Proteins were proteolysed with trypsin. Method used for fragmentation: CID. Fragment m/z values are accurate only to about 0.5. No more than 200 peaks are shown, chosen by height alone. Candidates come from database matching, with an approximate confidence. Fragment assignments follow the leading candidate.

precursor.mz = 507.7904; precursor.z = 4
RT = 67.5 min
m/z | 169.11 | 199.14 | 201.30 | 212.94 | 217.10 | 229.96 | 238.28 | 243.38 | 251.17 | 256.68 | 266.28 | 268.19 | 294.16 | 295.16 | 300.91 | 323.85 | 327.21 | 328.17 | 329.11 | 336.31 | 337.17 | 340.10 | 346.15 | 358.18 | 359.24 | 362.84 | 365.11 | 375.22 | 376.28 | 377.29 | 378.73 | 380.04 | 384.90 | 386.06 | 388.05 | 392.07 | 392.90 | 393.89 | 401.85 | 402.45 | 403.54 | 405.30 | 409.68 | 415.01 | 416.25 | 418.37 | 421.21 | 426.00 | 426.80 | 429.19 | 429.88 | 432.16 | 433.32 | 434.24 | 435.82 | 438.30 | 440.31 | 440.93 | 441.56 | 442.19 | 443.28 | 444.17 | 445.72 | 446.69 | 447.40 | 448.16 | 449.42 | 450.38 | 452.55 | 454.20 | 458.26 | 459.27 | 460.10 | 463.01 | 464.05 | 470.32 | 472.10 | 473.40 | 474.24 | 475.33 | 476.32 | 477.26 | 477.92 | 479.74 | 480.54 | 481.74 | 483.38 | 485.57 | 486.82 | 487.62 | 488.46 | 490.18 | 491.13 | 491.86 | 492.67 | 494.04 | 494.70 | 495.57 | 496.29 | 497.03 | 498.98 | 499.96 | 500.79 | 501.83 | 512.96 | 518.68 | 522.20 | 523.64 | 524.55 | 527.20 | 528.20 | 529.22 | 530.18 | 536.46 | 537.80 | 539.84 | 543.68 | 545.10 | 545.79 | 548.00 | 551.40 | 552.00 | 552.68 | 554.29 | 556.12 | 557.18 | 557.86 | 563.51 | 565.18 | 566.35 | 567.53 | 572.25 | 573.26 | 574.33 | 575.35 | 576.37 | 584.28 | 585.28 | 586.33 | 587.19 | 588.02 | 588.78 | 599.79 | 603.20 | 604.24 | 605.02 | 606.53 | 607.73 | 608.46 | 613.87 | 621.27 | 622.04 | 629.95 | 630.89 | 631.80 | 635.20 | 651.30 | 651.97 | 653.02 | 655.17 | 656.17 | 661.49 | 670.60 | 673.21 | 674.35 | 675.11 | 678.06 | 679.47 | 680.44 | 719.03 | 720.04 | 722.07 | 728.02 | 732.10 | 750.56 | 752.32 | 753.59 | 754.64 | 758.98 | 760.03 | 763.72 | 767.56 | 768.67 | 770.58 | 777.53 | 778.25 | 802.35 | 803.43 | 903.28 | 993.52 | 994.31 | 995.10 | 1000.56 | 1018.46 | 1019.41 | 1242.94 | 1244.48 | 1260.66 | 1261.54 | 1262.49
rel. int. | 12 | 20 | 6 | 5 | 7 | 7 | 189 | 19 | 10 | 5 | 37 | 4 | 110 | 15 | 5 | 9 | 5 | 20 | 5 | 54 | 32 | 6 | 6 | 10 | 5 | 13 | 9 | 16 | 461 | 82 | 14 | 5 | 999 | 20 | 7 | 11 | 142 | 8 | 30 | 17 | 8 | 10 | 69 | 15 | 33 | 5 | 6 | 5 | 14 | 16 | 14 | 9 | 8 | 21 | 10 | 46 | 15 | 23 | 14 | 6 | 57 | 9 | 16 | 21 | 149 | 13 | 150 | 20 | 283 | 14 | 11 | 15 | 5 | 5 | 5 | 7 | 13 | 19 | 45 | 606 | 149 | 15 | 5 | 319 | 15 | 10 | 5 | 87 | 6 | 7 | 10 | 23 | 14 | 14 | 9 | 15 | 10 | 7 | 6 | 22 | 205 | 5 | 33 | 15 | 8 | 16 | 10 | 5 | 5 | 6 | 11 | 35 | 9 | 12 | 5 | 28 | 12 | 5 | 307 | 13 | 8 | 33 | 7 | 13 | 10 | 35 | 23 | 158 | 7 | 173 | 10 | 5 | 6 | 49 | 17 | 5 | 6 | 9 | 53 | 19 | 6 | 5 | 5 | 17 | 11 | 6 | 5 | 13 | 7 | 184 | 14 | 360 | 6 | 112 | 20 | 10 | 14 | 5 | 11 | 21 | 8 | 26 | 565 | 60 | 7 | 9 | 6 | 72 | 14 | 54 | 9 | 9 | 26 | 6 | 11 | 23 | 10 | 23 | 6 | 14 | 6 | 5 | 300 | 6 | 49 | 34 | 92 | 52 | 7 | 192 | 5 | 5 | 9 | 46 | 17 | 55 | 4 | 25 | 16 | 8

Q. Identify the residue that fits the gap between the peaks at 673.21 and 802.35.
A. The difference is 129.14, which corresponds to glutamate (E), residue mass 129.04.

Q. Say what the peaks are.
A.
y(1) +K[+229.1629]: 376.28
y(2) +V: 475.33
y(2)++: 238.28
y(3) +V: 574.33
y(4)++ +P: 336.31
y(5) +P: 768.67
y(5)++: 384.90
y(6)++ +E: 449.42
y(8)++ +DL: 563.51
y(9)++ +T: 613.87
b(1) +[+229.1629]-W: 416.25
b(2) +I: 529.22
b(3) +G: 586.33
b(4) +S: 673.21
b(5) +E: 802.35
b(6)++ +T: 452.55
b(7) +D: 1018.46
b(8)++ +L: 566.35
b(9) +E: 1260.66
b(9)++: 630.89
b(10)++ +P: 679.47
b(11)++ +P: 728.02
b(12)++ +V: 777.53
y(7)-NH3: 993.52
b(7)-H2O++: 500.79
b(9)-H2O++: 622.04
b(10)-H2O++: 670.60
b(11)-H2O++: 719.03
y(1) isotope: 377.29
y(2) isotope: 476.32
b(2) isotope: 530.18
y(3) isotope: 575.35
b(3) isotope: 587.19
b(4) isotope: 674.35
b(5) isotope: 803.43
b(7) isotope: 1019.41
b(9) isotope: 1261.54

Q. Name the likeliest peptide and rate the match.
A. [+229.1629]-WIGSETDLEPPVVK[+229.1629]
P(correct): 99%

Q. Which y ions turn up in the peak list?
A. y1, y2, y3, y4, y5, y6, y8 and y9.

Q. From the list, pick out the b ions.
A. b1, b2, b3, b4, b5, b6, b7, b8, b9, b10, b11 and b12.

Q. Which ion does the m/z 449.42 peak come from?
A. m/z 449.42: y(6)++, the last 6 residues (EPPVVK), charge 2+.

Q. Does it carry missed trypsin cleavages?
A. None.